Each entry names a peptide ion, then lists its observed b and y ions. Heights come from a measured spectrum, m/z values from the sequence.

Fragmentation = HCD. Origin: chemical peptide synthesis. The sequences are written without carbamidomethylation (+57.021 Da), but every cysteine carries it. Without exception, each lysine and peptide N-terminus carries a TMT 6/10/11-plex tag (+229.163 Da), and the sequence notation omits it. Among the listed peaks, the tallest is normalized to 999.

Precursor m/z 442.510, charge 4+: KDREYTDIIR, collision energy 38
  m/z 175.12 I 549 annotation y1
  m/z 286.86 I 90 annotation b3^3
  m/z 288.20 I 230 annotation y2
  m/z 294.22 I 30 annotation b1^2
  m/z 329.87 I 60 annotation b4^3
  m/z 351.73 I 220 annotation b2^2
  m/z 384.23 I 20 annotation b5^3
  m/z 401.29 I 480 annotation y3
  m/z 417.91 I 40 annotation b6^3
  m/z 456.25 I 999 annotation b7^3
  m/z 493.95 I 40 annotation b8^3
  m/z 516.31 I 300 annotation y4
  m/z 533.29 I 120 annotation y8^2
  m/z 575.83 I 10 annotation b5^2
  m/z 590.80 I 10 annotation y9^2
  m/z 617.36 I 190 annotation y5
  m/z 626.36 I 20 annotation b6^2
  m/z 683.87 I 390 annotation b7^2
  m/z 702.46 I 10 annotation b2
  m/z 740.41 I 20 annotation b8^2
  m/z 780.43 I 70 annotation y6
  m/z 909.47 I 40 annotation y7

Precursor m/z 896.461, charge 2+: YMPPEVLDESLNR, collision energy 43
  m/z 175.12 I 210 annotation y1
  m/z 289.16 I 60 annotation y2
  m/z 393.23 I 999 annotation b1
  m/z 402.25 I 40 annotation y3
  m/z 489.28 I 250 annotation y4
  m/z 524.27 I 440 annotation b2
  m/z 618.32 I 440 annotation y5
  m/z 733.35 I 60 annotation y6
  m/z 846.43 I 80 annotation y7
  m/z 847.42 I 200 annotation b5
  m/z 945.50 I 110 annotation y8
  m/z 946.49 I 100 annotation b6
  m/z 1074.54 I 40 annotation y9
  m/z 1171.60 I 100 annotation y10
  m/z 1268.65 I 190 annotation y11
  m/z 1399.69 I 30 annotation y12

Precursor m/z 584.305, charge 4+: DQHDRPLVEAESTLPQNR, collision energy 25
  m/z 175.12 I 20 annotation y1
  m/z 257.64 I 200 annotation y4^2
  m/z 314.18 I 30 annotation y5^2
  m/z 345.20 I 20 annotation b1
  m/z 417.22 I 20 annotation y3
  m/z 440.57 I 40 annotation b9^3
  m/z 464.25 I 80 annotation b10^3
  m/z 507.26 I 190 annotation b11^3
  m/z 514.27 I 999 annotation y4
  m/z 536.27 I 40 annotation b12^3
  m/z 546.29 I 20 annotation b7^2
  m/z 595.83 I 40 annotation b8^2
  m/z 627.36 I 100 annotation y5
  m/z 660.35 I 140 annotation b9^2
  m/z 695.87 I 190 annotation b10^2
  m/z 728.40 I 80 annotation y6
  m/z 760.39 I 250 annotation b11^2
  m/z 803.90 I 90 annotation b12^2
  m/z 815.44 I 80 annotation y7
  m/z 854.43 I 290 annotation b13^2
  m/z 910.97 I 70 annotation b14^2
  m/z 944.48 I 10 annotation y8

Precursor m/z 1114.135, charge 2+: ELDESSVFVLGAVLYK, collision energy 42
  m/z 359.21 I 629 annotation b1
  m/z 376.28 I 729 annotation y1
  m/z 472.30 I 220 annotation b2
  m/z 539.34 I 470 annotation y2
  m/z 587.32 I 999 annotation b3
  m/z 652.42 I 310 annotation y3
  m/z 716.37 I 220 annotation b4
  m/z 751.49 I 80 annotation y4
  m/z 803.40 I 320 annotation b5
  m/z 879.55 I 180 annotation y6
  m/z 890.43 I 549 annotation b6
  m/z 989.50 I 380 annotation b7
  m/z 992.63 I 100 annotation y7
  m/z 1091.70 I 50 annotation y8
  m/z 1136.57 I 350 annotation b8
  m/z 1235.64 I 120 annotation b9

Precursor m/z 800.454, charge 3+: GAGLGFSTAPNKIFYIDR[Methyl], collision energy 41
  m/z 120.08 I 300 annotation imm. F
  m/z 189.13 I 999 annotation y1
  m/z 287.19 I 190 annotation b1
  m/z 304.16 I 60 annotation y2
  m/z 358.23 I 150 annotation b2
  m/z 415.25 I 360 annotation b3
  m/z 417.25 I 40 annotation y3
  m/z 528.33 I 270 annotation b4
  m/z 580.31 I 60 annotation y4
  m/z 585.36 I 569 annotation b5
  m/z 599.36 I 20 annotation y7^2
  m/z 704.91 I 180 annotation y9^2
  m/z 727.38 I 130 annotation y5
  m/z 732.42 I 230 annotation b6
  m/z 740.43 I 60 annotation y10^2
  m/z 780.45 I 110 annotation b12^2
  m/z 790.95 I 30 annotation y11^2
  m/z 819.46 I 190 annotation b7
  m/z 834.47 I 30 annotation y12^2
  m/z 836.99 I 50 annotation b13^2
  m/z 840.46 I 70 annotation y6
  m/z 910.53 I 60 annotation b14^2
  m/z 920.50 I 150 annotation b8
  m/z 936.51 I 30 annotation y14^2
  m/z 991.54 I 160 annotation b9
  m/z 1106.11 I 20 annotation b17^2
  m/z 1202.64 I 30 annotation b11
  m/z 1311.76 I 20 annotation y8
  m/z 1408.81 I 100 annotation y9
  m/z 1479.85 I 20 annotation y10
  m/z 1667.93 I 20 annotation y12